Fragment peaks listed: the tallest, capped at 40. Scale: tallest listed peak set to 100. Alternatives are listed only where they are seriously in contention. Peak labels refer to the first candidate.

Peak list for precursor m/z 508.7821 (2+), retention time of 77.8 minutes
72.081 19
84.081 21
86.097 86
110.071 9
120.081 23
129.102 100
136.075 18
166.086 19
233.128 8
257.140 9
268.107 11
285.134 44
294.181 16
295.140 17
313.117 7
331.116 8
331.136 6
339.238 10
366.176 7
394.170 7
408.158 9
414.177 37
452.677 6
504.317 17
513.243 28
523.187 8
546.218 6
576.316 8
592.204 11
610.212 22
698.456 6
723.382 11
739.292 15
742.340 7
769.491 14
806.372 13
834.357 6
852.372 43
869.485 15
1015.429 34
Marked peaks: 72.08 is Imm-V; 84.08 is Imm-K-NH3; 86.10 is Imm-L/I; 110.07 is Imm-H; 120.08 is Imm-F; 166.09 is y1; 257.14 is a2; 285.13 is b2; 294.18 is y2; 339.24 is PLK internal; 366.18 is HEV internal; 414.18 is b3; 504.32 is y4; 513.24 is b4; 723.38 is b6; 869.49 is y7
Shortlist: {"FHEVPLKF": "99%"}
Chemical formula: C51H73N11O11; Theoretical neutral mass: 1015.5491 Da; Intensity explained: 49%; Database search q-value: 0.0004; From protein: Little elongation complex subunit 2 (ICE2, Q659A1); Residues: 342-349; Stretches of unproven order: P5-L6

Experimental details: Origin (species): Homo sapiens. Recorded for this sample: extract: MHC class I immunoprecipitated peptides. The peptides were analyzed without enzymatic digestion. The instrument in this experiment was orbitrap.